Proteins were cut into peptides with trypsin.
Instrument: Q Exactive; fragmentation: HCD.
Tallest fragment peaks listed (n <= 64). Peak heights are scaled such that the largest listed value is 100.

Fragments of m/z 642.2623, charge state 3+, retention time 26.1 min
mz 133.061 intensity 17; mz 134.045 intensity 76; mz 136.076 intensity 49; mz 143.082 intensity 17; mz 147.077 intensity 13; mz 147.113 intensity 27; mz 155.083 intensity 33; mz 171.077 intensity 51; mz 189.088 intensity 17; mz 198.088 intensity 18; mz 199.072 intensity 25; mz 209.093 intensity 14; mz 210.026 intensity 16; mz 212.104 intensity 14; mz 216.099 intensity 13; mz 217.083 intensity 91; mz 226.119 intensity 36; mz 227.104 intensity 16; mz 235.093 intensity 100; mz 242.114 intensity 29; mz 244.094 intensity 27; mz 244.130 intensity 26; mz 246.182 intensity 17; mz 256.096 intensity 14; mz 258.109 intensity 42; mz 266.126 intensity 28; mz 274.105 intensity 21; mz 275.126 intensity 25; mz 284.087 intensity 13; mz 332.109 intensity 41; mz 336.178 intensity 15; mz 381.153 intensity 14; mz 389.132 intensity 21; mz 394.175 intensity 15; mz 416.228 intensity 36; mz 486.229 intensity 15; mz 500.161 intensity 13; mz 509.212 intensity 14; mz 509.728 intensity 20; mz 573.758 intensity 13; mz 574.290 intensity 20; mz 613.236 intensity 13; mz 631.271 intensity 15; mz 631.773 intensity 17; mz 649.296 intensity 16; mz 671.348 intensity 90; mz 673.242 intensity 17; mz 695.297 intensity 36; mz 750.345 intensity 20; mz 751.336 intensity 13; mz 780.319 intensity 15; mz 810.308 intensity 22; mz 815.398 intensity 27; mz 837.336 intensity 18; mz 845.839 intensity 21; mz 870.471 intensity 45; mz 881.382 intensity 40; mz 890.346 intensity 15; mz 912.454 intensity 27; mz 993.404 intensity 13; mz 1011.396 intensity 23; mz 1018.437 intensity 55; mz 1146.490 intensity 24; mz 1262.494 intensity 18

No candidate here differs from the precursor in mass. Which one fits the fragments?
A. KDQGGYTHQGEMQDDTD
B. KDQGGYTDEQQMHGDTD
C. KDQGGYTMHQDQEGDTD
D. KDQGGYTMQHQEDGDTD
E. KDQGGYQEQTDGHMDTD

Candidate C: KDQGGYTMHQDQEGDTD. Matching the b and y ions to the spectrum gives 7 for A, 7 for B, 14 for C, 10 for D and 6 for E.

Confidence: very high
Interpreted peaks:
- y2, 235.09
- y2-H2O, 217.08
- y1, 134.05
- b9, 1018.44
- immonium Y, 136.08
- int QE, 258.11
- y3-H2O, 332.11
- b8, 881.38
- b2-H2O, 226.12
- b12^2+, 695.30
- int HQ, 266.13
- int DQ, 244.09
- b2, 244.13
- b10, 1146.49
- int GDT, 274.11
- y4-H2O, 389.13
- b15^2+, 845.84
- b9^2+, 509.73
- b7, 750.35
- b15-NH3^2+, 837.34
- b11^2+ 13C, 631.77
- b2-NH3, 227.10
- b6, 649.30
- b5, 486.23
- b11^2+, 631.27
- int HQDQ, 509.21
- int GDT-H2O, 256.10
- int HQD, 381.15
- b10^2+, 573.76
- int DQ-CO, 216.10